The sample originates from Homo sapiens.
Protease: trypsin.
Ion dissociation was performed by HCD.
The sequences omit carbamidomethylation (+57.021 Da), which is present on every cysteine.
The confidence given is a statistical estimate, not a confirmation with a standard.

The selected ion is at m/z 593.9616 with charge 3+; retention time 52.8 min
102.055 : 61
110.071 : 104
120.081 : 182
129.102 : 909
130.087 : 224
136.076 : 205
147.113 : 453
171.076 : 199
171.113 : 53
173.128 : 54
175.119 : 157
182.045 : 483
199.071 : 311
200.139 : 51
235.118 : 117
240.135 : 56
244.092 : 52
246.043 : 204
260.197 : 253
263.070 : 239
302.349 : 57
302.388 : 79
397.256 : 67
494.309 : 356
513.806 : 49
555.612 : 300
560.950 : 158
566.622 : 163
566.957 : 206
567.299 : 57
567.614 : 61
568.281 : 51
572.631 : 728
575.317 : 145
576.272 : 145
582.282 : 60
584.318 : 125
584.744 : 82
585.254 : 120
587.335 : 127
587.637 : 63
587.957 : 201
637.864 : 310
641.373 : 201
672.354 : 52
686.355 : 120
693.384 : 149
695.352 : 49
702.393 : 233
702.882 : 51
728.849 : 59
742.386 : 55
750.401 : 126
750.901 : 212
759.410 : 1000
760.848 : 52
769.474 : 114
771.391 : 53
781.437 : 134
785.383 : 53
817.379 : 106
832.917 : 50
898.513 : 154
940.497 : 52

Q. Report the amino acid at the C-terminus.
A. Lysine, K.

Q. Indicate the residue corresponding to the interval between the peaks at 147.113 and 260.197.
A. Observed difference: 113.084. Matching residue: leucine or isoleucine (L/I). Residue mass: 113.084.

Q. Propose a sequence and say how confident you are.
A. DM(ox)NETFKEKFPHIK
Confidence: 99%

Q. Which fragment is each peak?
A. 102.06 (E immonium); 110.07 (H immonium); 120.08 (F immonium); 129.10 (y1-H2O); 130.09 (y1-NH3); 147.11 (y1); 199.07 (b2-CH4SO); 235.12 (internal PH); 244.09 (internal NE); 260.20 (y2); 263.07 (b2); 397.26 (y3); 494.31 (y4); 513.81 (y8 2+); 572.63 (parent-CH4SO 3+); 587.34 (y9 2+); 587.96 (parent-H2O 3+); 637.86 (y10 2+); 641.37 (y5); 693.38 (y11-H2O 2+); 702.39 (y11 2+); 750.40 (y12-H2O 2+); 750.90 (y12-NH3 2+); 759.41 (y12 2+); 760.85 (b12 2+); 769.47 (y6); 817.38 (b13 2+); 832.92 (y13 2+); 898.51 (y7)

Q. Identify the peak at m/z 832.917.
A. The peak at m/z 832.917 is y13 2+: the last 13 residues (MNETFKEKFPHIK), charge 2+.

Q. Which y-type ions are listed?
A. y1, y2, y3, y4, y5, y6, y7, y8, y9, y10, y11, y12 and y13.

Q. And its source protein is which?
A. CDK5 and ABL1 enzyme substrate 1 (CABLES1, Q8TDN4), residues 497 to 510.